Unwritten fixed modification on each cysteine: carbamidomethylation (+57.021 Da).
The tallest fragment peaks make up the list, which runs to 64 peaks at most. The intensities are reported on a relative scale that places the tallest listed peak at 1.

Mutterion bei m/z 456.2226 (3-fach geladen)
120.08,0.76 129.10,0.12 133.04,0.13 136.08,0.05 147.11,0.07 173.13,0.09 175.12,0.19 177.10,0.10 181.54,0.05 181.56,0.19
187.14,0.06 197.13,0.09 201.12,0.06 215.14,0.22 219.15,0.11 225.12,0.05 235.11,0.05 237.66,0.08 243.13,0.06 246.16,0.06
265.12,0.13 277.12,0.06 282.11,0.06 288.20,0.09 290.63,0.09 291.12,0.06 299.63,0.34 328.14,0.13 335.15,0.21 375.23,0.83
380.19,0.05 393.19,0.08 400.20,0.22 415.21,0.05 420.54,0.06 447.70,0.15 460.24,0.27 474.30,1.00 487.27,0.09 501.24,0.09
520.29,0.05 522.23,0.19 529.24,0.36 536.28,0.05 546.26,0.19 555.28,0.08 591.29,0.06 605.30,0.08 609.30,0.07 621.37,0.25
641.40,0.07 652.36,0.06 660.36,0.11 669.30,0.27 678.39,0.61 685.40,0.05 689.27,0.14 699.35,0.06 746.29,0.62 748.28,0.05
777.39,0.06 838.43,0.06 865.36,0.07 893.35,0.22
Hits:
1. RENECGFVSLR	99%
Molecular formula: C56H91N19O19S
Calculated mass: 1365.6459 Da
Order not fixed by the main ion series: R1-N3
Ions assigned:
120.08,0.76(imm(F)) 129.10,0.12(?) 133.04,0.13(imm(C(cam))) 136.08,0.05(?) 147.11,0.07(?) 173.13,0.09(int(SL-CO)) 175.12,0.19(y1) 177.10,0.10(?) 181.54,0.05(?) 181.56,0.19(?)
187.14,0.06(?) 197.13,0.09(?) 201.12,0.06(int(SL)) 215.14,0.22(?) 219.15,0.11(?) 225.12,0.05(?) 235.11,0.05(?) 237.66,0.08(y4++) 243.13,0.06(?) 246.16,0.06(?)
265.12,0.13(b4++) 277.12,0.06(?) 282.11,0.06(?) 288.20,0.09(y2) 290.63,0.09(?) 291.12,0.06(?) 299.63,0.34(?) 328.14,0.13(?) 335.15,0.21(?) 375.23,0.83(y3)
380.19,0.05(?) 393.19,0.08(?) 400.20,0.22(b3) 415.21,0.05(?) 420.54,0.06(?) 447.70,0.15(?) 460.24,0.27(?) 474.30,1.00(y4) 487.27,0.09(?) 501.24,0.09(a4)
520.29,0.05(?) 522.23,0.19(?) 529.24,0.36(b4) 536.28,0.05(?) 546.26,0.19(?) 555.28,0.08(?) 591.29,0.06(?) 605.30,0.08(?) 609.30,0.07(?) 621.37,0.25(y5)
641.40,0.07(?) 652.36,0.06(?) 660.36,0.11(?) 669.30,0.27(?) 678.39,0.61(y6) 685.40,0.05(?) 689.27,0.14(b5) 699.35,0.06(?) 746.29,0.62(b6) 748.28,0.05(?)
777.39,0.06(?) 838.43,0.06(y7) 865.36,0.07(a7) 893.35,0.22(b7)

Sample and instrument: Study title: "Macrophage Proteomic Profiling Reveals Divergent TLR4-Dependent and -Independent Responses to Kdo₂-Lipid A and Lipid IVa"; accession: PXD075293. Sample: Mus musculus. Conditions of this sample: strain: immortalized bone-marrow-derived macrophages (iBMDM); material: cells; genotype: wild type; treatment: Pam3CSK4 priming then transfected Kdo2-lipid A (double stimulation); time: 6 h priming then 24 h transfection. The peptides result from digestion with trypsin. Acquisition details: instrument LTQ Orbitrap Elite, fragmentation HCD.